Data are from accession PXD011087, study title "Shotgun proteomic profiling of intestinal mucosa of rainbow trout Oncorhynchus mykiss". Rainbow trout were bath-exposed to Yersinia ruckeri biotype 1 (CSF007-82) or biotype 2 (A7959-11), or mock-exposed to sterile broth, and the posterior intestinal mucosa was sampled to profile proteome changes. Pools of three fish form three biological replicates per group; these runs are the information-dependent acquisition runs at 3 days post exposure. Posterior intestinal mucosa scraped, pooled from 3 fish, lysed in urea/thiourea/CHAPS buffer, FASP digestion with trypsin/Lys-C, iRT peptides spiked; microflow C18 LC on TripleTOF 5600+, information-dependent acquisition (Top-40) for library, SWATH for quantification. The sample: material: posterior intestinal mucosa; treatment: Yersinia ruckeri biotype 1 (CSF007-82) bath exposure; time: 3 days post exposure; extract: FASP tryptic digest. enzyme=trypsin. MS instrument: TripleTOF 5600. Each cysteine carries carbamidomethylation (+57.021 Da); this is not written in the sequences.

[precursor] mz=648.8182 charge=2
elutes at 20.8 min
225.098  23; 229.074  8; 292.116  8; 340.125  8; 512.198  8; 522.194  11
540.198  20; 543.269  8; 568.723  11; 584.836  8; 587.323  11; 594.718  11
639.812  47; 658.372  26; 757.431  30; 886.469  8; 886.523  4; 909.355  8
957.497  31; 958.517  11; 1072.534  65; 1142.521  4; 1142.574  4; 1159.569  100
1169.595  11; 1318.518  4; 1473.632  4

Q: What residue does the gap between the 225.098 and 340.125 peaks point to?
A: The residue matching the gap of 115.027 is aspartate (D), residue mass 115.027.

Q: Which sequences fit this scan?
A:
- HSDAEVAQNAVR 99%

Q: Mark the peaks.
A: 225.10 b2 | 340.13 b3 | 522.19 b5-H2O | 540.20 b5 | 587.32 y5 | 639.81 parent-H2O 2+ | 658.37 y6 | 757.43 y7 | 886.47 y8 | 957.50 y9 | 1072.53 y10 | 1159.57 y11

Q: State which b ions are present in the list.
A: b2, b3 and b5.